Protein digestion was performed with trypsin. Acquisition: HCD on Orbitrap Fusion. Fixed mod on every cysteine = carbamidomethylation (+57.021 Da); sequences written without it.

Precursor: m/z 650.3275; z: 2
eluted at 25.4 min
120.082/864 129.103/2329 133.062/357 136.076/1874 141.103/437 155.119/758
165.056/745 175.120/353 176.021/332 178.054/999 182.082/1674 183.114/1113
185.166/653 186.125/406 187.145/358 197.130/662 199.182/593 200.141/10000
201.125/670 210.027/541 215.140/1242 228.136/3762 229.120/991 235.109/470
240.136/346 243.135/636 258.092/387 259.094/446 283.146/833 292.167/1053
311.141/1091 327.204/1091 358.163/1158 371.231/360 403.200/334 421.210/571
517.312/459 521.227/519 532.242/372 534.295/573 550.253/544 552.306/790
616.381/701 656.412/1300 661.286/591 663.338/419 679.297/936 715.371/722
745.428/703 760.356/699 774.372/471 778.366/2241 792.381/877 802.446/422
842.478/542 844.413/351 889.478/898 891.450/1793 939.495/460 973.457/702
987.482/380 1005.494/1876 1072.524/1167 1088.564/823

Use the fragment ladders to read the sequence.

A neutral mass of 1298.640 Da follows from the precursor at m/z 650.3275 with charge 2+.

In the y series, reading runs from the C-terminus and begins at water plus a proton (19.018):
y1 182.082: +163.064 = Y
y ion 552.306: +370.224 = a gap of unknown composition
y ion 715.371: +163.065 = Y
y ion 844.413: +129.042 = E
y ion 973.457: +129.044 = E
y ion 1072.524: +99.067 = V
From: last y ion; to: whole peptide (MH+); difference: 227.12 = possibly A + R, or L/I + N, or Q + V (order not shown)

Starting from a proton (1.007), the b series reads from the N-terminus:
b2 228.136: +227.129 = possibly A + R, or L/I + N, or Q + V (order not shown)
b3 327.204: +99.068 = V
b ion 1005.494: +678.290 = a gap of unknown composition
Subtracting water and the last b ion from MH+: 276.14 = possibly L/I + Y (order not shown)

From b 1005.494, y 552.306 and the neutral mass: 257.15 = possibly E + K, or R + T (order not shown)
From b 1005.494, y 182.082 and the neutral mass: 113.08 = L/I

Together the steps give [gap 227.129]VEEY[gap 257.15]LY, with each open stretch written as its mass. Read L as L or I.

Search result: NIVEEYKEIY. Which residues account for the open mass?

227.129: NI, 227.127 by calculation
257.15: KE, 257.138 by calculation
Total: 1298.639 Da calculated, 1298.640 Da from the precursor.

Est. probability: 0.99
Explained peaks: a2 (200.141) | b2 (228.136) | b8 (1005.494) | imm(Y) (136.076) | y1 (182.082) | y8 (1072.524) | internal-VEE (358.163) | b3 (327.204) | y4 (552.306) | y5 (715.371) | y7 (973.457) | y4-H2O (534.295) | internal-EYK (421.210) | internal-EEYK (550.253) | internal-VEEY (521.227) | b8-H2O (987.482) | internal-KEI (371.231) | y6 (844.413) | internal-EYK-H2O (403.200)